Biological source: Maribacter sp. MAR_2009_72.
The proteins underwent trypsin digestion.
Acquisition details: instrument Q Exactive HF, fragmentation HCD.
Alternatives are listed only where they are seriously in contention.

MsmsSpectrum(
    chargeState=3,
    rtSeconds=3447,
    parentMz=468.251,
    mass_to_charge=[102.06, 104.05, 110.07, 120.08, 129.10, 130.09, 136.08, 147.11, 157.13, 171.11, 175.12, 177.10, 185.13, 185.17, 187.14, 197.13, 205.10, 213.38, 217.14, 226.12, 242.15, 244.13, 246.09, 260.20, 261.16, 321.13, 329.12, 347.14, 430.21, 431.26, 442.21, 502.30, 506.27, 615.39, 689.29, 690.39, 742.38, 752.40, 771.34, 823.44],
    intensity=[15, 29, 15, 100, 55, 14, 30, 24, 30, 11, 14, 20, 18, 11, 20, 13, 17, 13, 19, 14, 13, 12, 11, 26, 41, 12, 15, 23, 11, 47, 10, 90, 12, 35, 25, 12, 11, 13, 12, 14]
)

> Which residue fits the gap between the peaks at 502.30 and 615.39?
Peak-to-peak difference 113.09; matches leucine or isoleucine (L/I), residue mass 113.08.

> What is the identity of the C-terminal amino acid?
Lysine (K)

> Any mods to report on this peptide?
Nope.

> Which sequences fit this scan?
MNTIGGDVLAGLNK
Confidence in the match: 99%

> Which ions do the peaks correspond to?
y5 502.30
y1-H2O 129.10
y4 431.26
y2 261.16
y6 615.39
internal-LA-CO 157.13
imm M 104.05
b7 689.29
y1 147.11
b3 347.14
internal-LA 185.13
b3-H2O 329.12
y1-NH3 130.09
internal-LAG 242.15
y2-NH3 244.13
b8-NH3 771.34
b2 246.09
internal-IG 171.11
b4-H2O 442.21